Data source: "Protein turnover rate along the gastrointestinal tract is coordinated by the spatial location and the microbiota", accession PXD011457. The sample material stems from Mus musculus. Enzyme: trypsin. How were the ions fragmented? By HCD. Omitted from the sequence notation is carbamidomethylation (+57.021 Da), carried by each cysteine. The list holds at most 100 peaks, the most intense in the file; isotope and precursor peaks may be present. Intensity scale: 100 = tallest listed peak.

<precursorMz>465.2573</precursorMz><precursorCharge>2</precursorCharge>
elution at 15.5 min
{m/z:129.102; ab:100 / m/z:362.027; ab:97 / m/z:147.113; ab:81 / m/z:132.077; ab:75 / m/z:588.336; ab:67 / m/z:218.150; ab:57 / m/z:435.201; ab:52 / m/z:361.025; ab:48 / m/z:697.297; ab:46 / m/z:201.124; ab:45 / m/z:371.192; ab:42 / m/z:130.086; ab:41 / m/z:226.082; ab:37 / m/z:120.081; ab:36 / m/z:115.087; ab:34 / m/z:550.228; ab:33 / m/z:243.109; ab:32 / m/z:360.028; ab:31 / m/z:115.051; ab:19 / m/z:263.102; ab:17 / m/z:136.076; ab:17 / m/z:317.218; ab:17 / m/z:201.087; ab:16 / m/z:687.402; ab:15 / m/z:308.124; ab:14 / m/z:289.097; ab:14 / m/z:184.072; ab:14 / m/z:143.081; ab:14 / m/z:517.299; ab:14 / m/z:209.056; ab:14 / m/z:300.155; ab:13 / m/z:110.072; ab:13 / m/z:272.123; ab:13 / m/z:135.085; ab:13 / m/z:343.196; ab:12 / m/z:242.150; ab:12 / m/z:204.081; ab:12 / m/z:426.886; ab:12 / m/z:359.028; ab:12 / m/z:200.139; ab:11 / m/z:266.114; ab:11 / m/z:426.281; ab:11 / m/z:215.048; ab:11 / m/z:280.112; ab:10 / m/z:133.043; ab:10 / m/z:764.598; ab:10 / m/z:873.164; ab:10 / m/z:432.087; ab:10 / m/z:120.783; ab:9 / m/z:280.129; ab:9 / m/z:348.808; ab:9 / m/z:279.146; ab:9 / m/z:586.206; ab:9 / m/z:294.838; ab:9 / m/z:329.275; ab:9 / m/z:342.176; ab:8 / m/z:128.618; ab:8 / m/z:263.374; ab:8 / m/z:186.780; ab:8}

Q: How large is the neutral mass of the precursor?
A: The expression (m/z − 1.00728) × 2 evaluates to 928.500 Da.

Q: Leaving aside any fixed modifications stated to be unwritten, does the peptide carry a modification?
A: None.

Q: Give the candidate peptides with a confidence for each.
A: NQVAAEVAK (0.99)

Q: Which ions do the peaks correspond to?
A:
* 147.113 = y1+
* 218.150 = y2+
* 317.218 = y3+
* 517.299 = y5+
* 588.336 = y6+
* 687.402 = y7+
* 243.109 = b2+
* 342.176 = b3+
* 129.102 = y1-H2O+
* 130.086 = y1-NH3+
* 200.139 = y2-H2O+
* 201.124 = y2-NH3+
* 226.082 = b2-NH3+
* 242.150 = int VAA
* 272.123 = int AAE
* 300.155 = int AEV
* 371.192 = int VAAE

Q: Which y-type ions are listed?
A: y1, y2, y3, y5, y6 and y7.